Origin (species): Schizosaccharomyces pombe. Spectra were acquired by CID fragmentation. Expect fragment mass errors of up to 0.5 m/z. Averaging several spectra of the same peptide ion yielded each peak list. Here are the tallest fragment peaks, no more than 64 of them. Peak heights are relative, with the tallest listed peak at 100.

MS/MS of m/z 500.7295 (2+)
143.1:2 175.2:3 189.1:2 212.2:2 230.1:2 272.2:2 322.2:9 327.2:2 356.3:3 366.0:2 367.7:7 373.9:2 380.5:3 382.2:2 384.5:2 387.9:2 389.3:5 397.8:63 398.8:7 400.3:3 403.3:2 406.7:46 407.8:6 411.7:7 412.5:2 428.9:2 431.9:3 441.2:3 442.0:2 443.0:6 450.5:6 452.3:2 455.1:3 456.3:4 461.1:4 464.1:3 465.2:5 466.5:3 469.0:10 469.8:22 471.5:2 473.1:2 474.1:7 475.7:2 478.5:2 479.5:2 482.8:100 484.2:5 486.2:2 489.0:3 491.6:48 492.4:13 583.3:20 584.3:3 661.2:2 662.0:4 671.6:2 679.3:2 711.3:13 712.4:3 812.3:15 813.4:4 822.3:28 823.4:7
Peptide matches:
1. TSTQNM(+15.99)FR (prob. 0.99)
Modified residues: oxidation on M6; Theoretical neutral mass: 999.4444 Da; Backbone bonds with an ion: 6 of 7; Protein: Cytochrome b-c1 complex subunit 8 (qcr8, P50523)
Assigned peaks: 175.2: y(1), 189.1: b(2), 322.2: y(2), 397.8: y(6)-H2O++, 400.3: b(4)-H2O, 406.7: y(6)++, 469.0: y(3), 491.6: p-H2O++, 583.3: y(4), 584.3: y(4) iso1, 711.3: y(5), 712.4: y(5) iso1, 812.3: y(6), 813.4: y(6) iso1